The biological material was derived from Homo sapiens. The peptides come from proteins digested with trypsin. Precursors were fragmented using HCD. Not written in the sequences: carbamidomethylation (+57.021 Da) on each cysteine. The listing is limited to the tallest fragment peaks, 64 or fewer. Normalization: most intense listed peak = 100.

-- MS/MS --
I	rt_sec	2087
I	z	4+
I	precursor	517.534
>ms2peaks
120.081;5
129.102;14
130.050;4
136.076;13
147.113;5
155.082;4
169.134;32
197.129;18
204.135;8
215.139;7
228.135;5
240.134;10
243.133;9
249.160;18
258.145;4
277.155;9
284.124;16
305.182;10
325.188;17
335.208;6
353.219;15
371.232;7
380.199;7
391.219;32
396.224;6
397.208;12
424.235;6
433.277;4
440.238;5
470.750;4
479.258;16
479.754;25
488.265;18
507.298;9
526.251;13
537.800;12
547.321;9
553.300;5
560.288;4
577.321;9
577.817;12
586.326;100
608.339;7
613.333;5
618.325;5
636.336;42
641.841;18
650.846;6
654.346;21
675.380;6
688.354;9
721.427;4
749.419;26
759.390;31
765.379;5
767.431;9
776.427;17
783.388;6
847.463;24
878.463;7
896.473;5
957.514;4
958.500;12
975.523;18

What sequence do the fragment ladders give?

The uncharged mass of the precursor at m/z 517.534 (4+) is 2066.107 Da.

y ions read from the C-terminal end; the starting point is water plus a proton (19.018):
y1 147.113: +128.095 = K
y2 204.135: +57.022 = G
y3 305.182: +101.047 = T
y4 433.277: +128.095 = K
y5 547.321: +114.044 = N
y6 675.380: +128.059 = Q
y7 776.427: +101.047 = T
y8 847.463: +71.036 = A
y9 975.523: +128.060 = Q
Going from the last y ion to the whole peptide (MH+): 1091.59 = a gap of unknown composition

In the b series, reading runs from the N-terminus and begins at a proton (1.007):
b2 258.145: +257.138 = perhaps E + K, or R + T (order unknown)
b3 371.232: +113.087 = L/I
b 654.346: +283.114 = perhaps P + W (order unknown)
b 767.431: +113.085 = L/I
b 896.473: +129.042 = E

From b 896.473, y 975.523 and the neutral mass: 196.13 = perhaps P + V (order unknown)

The steps fix [257.138 Da]L[283.114 Da]LE[196.13 Da]QATQNKTGK, where a mass stands for residues that they leave open. Each L may be isoleucine.

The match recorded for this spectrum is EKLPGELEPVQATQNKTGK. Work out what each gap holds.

EK weighs 257.138, for the gap of 257.138.
PGE weighs 283.117, for the gap of 283.114.
PV weighs 196.121, for the gap of 196.13.
Whole peptide: calculated 2066.101 Da, measured 2066.107.

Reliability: very high
Annotated peaks: 147.113 -> y_1, 204.135 -> y_2, 305.182 -> y_3, 433.277 -> y_4, 547.321 -> y_5, 675.380 -> y_6, 776.427 -> y_7, 847.463 -> y_8, 424.235 -> y_8^2, 975.523 -> y_9, 488.265 -> y_9^2, 537.800 -> y_10^2, 586.326 -> y_11^2, 391.219 -> y_11^3, 650.846 -> y_12^2, 258.145 -> b_2, 371.232 -> b_3, 654.346 -> b_6, 767.431 -> b_7, 896.473 -> b_8, 129.102 -> y_1-H2O, 957.514 -> y_9-H2O, 958.500 -> y_9-NH3, 479.258 -> y_9-H2O^2, 479.754 -> y_9-NH3^2, 577.321 -> y_11-H2O^2, 577.817 -> y_11-NH3^2, 641.841 -> y_12-H2O^2, 240.134 -> b_2-H2O, 353.219 -> b_3-H2O, 507.298 -> b_5-H2O, 636.336 -> b_6-H2O, 749.419 -> b_7-H2O, 878.463 -> b_8-H2O, 688.354 -> b_13-NH3^2, 155.082 -> int. PG, 169.134 -> int. PV-CO, 197.129 -> int. PV, 215.139 -> int. EL-CO, 228.135 -> int. VQ, 243.133 -> int. EL, 284.124 -> int. PGE, 325.188 -> int. PVQ, 396.224 -> int. PVQA, 397.208 -> int. LPGE, 526.251 -> int. PGELE